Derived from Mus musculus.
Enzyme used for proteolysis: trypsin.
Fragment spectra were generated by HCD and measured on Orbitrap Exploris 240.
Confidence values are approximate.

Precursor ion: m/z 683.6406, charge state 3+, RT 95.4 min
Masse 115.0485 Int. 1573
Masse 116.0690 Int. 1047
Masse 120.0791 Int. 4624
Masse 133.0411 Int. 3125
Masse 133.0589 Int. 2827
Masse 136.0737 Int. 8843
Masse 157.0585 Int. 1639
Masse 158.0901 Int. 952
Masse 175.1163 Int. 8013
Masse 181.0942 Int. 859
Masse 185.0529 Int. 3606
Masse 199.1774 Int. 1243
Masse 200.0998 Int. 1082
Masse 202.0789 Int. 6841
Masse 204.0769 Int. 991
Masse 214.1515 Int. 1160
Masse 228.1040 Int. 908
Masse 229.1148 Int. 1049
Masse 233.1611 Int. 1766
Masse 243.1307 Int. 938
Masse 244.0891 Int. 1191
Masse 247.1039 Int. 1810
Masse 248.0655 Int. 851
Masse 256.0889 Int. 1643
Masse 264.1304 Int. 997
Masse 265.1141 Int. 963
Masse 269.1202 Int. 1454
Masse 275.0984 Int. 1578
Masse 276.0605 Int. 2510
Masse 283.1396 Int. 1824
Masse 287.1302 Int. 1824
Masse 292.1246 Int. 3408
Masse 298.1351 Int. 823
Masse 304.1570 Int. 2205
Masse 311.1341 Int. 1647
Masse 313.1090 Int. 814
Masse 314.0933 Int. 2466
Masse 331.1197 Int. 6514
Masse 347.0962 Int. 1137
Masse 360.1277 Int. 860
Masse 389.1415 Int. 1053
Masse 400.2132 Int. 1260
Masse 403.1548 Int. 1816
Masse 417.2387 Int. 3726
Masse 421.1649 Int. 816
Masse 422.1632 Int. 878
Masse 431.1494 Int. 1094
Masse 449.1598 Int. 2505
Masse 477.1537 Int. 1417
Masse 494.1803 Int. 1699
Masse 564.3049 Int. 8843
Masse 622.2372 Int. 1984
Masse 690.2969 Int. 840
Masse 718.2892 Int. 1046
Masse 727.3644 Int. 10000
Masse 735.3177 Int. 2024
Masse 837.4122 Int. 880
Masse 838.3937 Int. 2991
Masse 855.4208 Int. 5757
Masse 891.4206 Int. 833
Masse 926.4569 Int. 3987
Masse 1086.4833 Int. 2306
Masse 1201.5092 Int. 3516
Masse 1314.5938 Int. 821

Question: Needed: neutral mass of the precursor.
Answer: Multiplying (m/z − 1.00728) by 3 gives a neutral mass of 2047.900 Da.

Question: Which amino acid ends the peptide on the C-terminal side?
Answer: That is arginine (R).

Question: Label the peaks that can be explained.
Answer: 120.0791: imm F, 133.0411: imm C(cam), 136.0737: imm Y, 158.0901: y1-NH3, 175.1163: y1, 185.0529: b2-NH3, 200.0998: int. AQ, 202.0789: b2, 229.1148: int. ID, 243.1307: int. LE, 244.0891: int. NE, 248.0655: int. DC[+57.0215]-CO, 264.1304: int. YQ-CO, 276.0605: int. DC[+57.0215], 283.1396: int. YF-CO, 287.1302: y2-NH3, 292.1246: int. YQ, 304.1570: y2, 311.1341: int. YF, 313.1090: b3-H2O, 314.0933: b3-NH3, 331.1197: b3, 347.0962: int. DC[+57.0215]A, 360.1277: int. C[+57.0215]AQ, 389.1415: int. IDC[+57.0215], 400.2132: y3-NH3, 403.1548: int. EYQ-H2O, 417.2387: y3, 421.1649: int. EYQ, 477.1537: b4-NH3, 494.1803: b4, 564.3049: y4, 622.2372: b5, 718.2892: b6-NH3, 727.3644: y5, 735.3177: b6, 837.4122: y6-H2O, 838.3937: y6-NH3, 855.4208: y6, 926.4569: y7, 1086.4833: y8, 1201.5092: y9, 1314.5938: y10

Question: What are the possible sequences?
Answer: SNEYQLIDC[+57.0215]AQYFLER, probability 99%

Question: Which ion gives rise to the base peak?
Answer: Identity of m/z 727.3644: y5 - the last 5 residues (YFLER), charge 1+.

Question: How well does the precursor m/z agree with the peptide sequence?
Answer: Calculated m/z: 683.6509; error: -15.1 ppm.

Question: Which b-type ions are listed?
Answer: b2, b3, b4, b5 and b6.

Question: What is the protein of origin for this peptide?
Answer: Guanine nucleotide-binding protein G(olf) subunit alpha (Gnal, Q8CGK7), residues 153 to 168.